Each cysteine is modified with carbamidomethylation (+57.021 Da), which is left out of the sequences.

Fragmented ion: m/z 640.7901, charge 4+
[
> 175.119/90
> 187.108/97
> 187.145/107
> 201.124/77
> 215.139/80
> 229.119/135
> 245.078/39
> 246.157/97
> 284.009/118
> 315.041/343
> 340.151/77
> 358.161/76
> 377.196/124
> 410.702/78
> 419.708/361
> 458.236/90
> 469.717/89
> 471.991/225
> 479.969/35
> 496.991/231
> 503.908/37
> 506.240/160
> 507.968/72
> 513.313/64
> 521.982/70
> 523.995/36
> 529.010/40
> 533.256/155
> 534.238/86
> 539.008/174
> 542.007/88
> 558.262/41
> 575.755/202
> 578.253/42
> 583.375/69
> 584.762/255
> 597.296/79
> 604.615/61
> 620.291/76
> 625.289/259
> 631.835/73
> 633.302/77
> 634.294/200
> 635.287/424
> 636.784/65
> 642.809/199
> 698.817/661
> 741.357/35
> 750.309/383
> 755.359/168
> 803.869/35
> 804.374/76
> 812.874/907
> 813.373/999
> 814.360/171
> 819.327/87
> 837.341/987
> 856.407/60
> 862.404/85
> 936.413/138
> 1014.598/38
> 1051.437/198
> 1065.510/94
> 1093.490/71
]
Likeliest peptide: HKAEEVEDETVELDVSDEEMAR [high]
Modifications: none
Chemical formula: C104H166N28O45S
Precursor error: +1.2 ppm
Cleavages seen: 14 of 21
Protein match: M-phase phosphoprotein 6 (MPHOSPH6, Q99547)
Taxon: Homo sapiens
Neutral mass: 2559.131 Da
Matched peaks: 175.119: y1, 187.108: internal-VS, 201.124: internal-TV, 229.119: internal-EV, 245.078: internal-ED, 246.157: y2, 340.151: internal-EEV-H2O, 358.161: internal-EEV, 377.196: y3, 469.717: b8(2+), 503.908: b13(3+), 506.240: y4, 534.238: b9(2+), 575.755: b10-H2O(2+), 578.253: b5-NH3, 584.762: b10(2+), 625.289: b11-H2O(2+), 634.294: b11(2+), 635.287: y5, 698.817: b12(2+), 750.309: y6, 755.359: b13(2+), 803.869: b14-H2O(2+), 812.874: b14(2+), 813.373: b14(2+) isotope, 819.327: y7-H2O, 837.341: y7, 862.404: b15(2+), 936.413: y8, 1051.437: y9

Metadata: Source organism: Homo sapiens. Peptides were generated by digestion with trypsin. Fragmentation by HCD.